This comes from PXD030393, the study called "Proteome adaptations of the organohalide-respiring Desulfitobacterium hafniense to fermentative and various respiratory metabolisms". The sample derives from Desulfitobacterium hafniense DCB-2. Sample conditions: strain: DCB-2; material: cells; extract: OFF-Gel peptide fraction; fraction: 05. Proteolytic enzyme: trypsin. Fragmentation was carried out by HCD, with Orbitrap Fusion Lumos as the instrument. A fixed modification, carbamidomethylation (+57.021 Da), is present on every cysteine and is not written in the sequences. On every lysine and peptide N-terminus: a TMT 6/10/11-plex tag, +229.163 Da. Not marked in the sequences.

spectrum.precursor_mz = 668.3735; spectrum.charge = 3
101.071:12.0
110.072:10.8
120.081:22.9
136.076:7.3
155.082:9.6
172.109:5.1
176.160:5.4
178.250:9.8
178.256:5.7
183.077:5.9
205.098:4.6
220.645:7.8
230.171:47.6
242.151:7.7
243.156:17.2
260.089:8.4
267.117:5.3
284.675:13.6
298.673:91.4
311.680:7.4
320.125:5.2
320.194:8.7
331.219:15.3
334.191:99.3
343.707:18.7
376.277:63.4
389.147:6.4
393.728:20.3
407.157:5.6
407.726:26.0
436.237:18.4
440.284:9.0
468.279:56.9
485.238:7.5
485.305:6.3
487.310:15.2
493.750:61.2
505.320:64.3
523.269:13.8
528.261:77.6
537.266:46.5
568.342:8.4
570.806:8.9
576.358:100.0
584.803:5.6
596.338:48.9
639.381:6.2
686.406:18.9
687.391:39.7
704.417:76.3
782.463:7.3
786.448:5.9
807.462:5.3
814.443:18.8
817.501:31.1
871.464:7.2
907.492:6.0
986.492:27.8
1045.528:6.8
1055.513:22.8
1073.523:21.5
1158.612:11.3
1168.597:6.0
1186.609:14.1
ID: THQAFGDSLIQAEK 0.99
Modified residues: only the fixed ones | Share of listed intensity explained: 87% | Bonds covered: 13 of 13 | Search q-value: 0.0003 | From protein: Sugar fermentation stimulation protein homolog (sfsA, B8FZM2) | Precursor neutral mass: 2002.099 Da
Assigned peaks: 101.071 -> Q immonium; 110.072 -> H immonium; 120.081 -> F immonium; 205.098 -> internal-FG; 230.171 -> whole tag; 242.151 -> internal-IQ; 260.089 -> internal-GDS; 298.673 -> b3++; 320.125 -> internal-FGD; 331.219 -> b1+; 334.191 -> b4++; 343.707 -> y4-H2O++; 376.277 -> y1+; 407.157 -> internal-FGDS; 407.726 -> b5++; 436.237 -> b6++; 440.284 -> a2+; 468.279 -> b2+; 485.238 -> b7-NH3++; 487.310 -> y2-H2O+; 493.750 -> b7++; 505.320 -> y2+; 528.261 -> b8-H2O++; 537.266 -> b8++; 568.342 -> a3+; 576.358 -> y3+; 584.803 -> b9-H2O++; 596.338 -> b3+; 686.406 -> y4-H2O+; 687.391 -> y4-NH3+; 704.417 -> y4+; 786.448 -> a5+; 814.443 -> b5+; 817.501 -> y5+; 871.464 -> b6+; 986.492 -> b7+; 1045.528 -> a8+; 1055.513 -> b8-H2O+; 1073.523 -> b8+; 1158.612 -> a9+; 1168.597 -> b9-H2O+; 1186.609 -> b9+